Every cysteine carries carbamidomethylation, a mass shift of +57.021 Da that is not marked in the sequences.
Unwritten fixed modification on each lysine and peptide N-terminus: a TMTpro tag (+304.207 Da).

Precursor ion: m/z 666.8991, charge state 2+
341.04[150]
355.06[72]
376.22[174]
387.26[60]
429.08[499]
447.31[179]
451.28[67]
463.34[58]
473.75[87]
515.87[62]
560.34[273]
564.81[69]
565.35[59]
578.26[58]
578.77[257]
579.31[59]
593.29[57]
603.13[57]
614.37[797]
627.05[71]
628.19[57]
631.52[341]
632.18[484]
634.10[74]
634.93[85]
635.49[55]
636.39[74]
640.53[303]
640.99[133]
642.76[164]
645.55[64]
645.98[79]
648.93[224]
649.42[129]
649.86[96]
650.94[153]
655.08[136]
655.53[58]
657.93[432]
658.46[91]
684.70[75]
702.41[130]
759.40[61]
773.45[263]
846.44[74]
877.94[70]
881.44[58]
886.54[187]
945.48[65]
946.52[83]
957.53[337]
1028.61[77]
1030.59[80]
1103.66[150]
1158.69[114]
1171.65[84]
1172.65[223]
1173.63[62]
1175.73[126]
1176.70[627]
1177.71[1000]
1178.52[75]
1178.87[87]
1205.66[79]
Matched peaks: 376.22 (b(1)) | 387.26 (y(9)^2) | 447.31 (b(2)) | 560.34 (b(3)) | 631.52 (b(4)) | 657.93 (prec-H2O^2) | 702.41 (y(8)) | 759.40 (b(6)) | 773.45 (y(9)) | 846.44 (b(7)) | 886.54 (y(10)) | 957.53 (y(11)) | 1030.59 (b(9)) | 1158.69 (b(11))
Peptide: AAIAGASLAGAR
Confidence in the match: 99%
Mods: only the fixed ones
Elemental formula: C51[13C]7H102N16[15N]2O17
Monoisotopic mass: 1331.7846 Da
Intensity explained: 26%
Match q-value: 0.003
Protein match: Formaldehyde dehydrogenase MscR, NAD/mycothiol-dependent / S-nitrosomycothiol reductase MscR (KY5_1139, A0A291Q3T2)
Protein's organism: Streptomyces formicae
Termini: one end was not made by the enzyme
Order not shown by the fragments: G5-A6, L8-A9, G10-A11

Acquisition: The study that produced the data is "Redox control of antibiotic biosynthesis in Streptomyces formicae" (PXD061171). This sample is of Streptomyces formicae origin. Conditions of this sample: material: whole-cell biomass; medium: SFM agar; time: 5 days growth. Protease used: trypsin. Spectra from Orbitrap Eclipse, fragmentation method CID. The fragment scans are low resolution (about ±0.5 m/z).